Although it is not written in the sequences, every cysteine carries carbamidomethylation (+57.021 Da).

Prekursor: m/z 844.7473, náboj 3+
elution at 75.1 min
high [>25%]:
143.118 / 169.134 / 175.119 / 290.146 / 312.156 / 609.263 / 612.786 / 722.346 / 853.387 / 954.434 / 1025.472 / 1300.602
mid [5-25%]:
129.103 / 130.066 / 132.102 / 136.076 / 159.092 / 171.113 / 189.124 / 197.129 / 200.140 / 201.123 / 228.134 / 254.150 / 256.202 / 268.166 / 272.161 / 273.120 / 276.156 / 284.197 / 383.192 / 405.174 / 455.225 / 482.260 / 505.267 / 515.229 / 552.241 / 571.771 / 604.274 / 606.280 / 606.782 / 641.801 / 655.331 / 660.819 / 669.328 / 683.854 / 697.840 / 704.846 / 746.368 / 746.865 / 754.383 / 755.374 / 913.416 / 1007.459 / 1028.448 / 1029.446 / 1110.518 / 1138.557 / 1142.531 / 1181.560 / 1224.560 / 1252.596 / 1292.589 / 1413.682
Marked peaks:
143.118 a2
159.092 immonium W
169.134 int. PV-CO
171.113 b2
175.119 y1
197.129 int. PV
200.140 int. NL-CO
228.134 int. NL
268.166 b3
273.120 y2-NH3
290.146 y2
312.156 int. PVD
383.192 int. APVD
405.174 y3
455.225 int. DPNK
482.260 b5
552.241 y4
609.263 y5
697.840 b13++
722.346 y6
754.383 b14++
853.387 y7
954.434 y8
1007.459 y9-H2O
1025.472 y9
1138.557 y10
1181.560 y21++
1252.596 y11
Possible peptides:
#1 VAPVDPNKDWSANLATMLGFDDR, probability 99%
Modified residues: none
Theoretical neutral mass: 2531.2115 Da
Precursor error: +3.4 ppm
Share of listed intensity explained: 66%
Bonds covered: 14 of 22
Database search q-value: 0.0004
Observed mass: 2531.220 Da
Residues whose order the peaks leave open: V1-A2, V4-D5, P6-A12

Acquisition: The material is from Actinia fragacea. The protease used was trypsin. Setup: Q Exactive HF, HCD.